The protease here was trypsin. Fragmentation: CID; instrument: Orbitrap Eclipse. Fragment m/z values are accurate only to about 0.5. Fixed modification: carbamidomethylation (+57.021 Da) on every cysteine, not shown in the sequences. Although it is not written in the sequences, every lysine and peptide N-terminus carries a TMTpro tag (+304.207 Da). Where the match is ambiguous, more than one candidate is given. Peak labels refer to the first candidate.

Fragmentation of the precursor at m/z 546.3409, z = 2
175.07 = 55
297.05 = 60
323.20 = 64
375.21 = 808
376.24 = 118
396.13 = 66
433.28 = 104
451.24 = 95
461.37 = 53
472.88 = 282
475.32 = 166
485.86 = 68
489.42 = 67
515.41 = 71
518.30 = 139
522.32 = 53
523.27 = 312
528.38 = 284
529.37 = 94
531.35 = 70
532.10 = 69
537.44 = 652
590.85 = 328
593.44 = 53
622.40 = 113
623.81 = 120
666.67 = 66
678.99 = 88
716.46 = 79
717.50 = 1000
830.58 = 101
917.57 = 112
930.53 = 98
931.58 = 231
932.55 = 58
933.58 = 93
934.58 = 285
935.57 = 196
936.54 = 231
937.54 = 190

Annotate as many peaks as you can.
b4 717.50, y3 375.21, prec-H2O^2 537.44, b1 376.24, b6 917.57, b5 830.58, y6 716.46, b2 489.42, y1 175.07, a2 461.37

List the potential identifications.
ALLDLSR
Confidence: almost certain, 98%

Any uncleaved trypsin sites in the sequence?
No site was missed.

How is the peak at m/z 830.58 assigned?
The ion b5 gives the peak at m/z 830.58; it corresponds to the first 5 residues (ALLDL), charge 1+.

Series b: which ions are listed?
b1, b2, b4, b5 and b6.

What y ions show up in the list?
y1, y3 and y6.